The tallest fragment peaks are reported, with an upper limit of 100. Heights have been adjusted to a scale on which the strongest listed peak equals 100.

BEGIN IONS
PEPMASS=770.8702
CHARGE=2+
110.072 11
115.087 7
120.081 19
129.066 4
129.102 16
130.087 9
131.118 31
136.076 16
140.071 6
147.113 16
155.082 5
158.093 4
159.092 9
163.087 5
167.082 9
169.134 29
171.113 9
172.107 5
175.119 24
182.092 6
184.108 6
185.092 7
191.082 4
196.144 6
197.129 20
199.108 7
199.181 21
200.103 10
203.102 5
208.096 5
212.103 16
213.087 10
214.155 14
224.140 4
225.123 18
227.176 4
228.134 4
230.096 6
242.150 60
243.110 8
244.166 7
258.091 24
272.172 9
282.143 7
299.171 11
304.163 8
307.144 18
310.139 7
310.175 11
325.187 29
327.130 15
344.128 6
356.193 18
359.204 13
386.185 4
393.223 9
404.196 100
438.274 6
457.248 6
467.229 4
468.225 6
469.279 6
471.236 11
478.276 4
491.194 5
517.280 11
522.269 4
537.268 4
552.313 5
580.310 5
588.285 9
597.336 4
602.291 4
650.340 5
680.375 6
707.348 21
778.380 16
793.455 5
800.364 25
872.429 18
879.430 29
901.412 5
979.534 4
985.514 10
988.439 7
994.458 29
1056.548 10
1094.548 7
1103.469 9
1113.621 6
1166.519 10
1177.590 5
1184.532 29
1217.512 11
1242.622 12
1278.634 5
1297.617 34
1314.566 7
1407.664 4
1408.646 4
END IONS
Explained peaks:
mz,ion
147.113,y1+
310.175,y2+
457.248,y3+
588.285,y4+
800.364,y6+
901.412,y7+
988.439,y8+
1103.469,y9+
1217.512,y10+
1314.566,y11+
227.176,b2+
438.274,b4+
129.102,y1-H2O+
130.087,y1-NH3+
199.181,a2+
120.081,immonium F
136.076,immonium Y
Possible identities:
- LIPNDSTPDMFYK (99%)
Calculated monoisotopic mass: 1539.7279 Da
Precursor error: -1.4 ppm
Bond coverage: 10 of 12
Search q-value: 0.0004
Species: Spodoptera frugiperda

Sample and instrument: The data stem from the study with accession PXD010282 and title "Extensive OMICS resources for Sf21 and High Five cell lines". The study's record names Spodoptera frugiperda and Trichoplusia ni. The sample: strain: Sf21; material: cells; extract: tryptic peptides, high pH reversed-phase prefractionated; method: MaxQuant Andromeda peak list, HCD FTMS. Digestion: trypsin. Charge deconvolution was applied to those fragments whose charge was readable.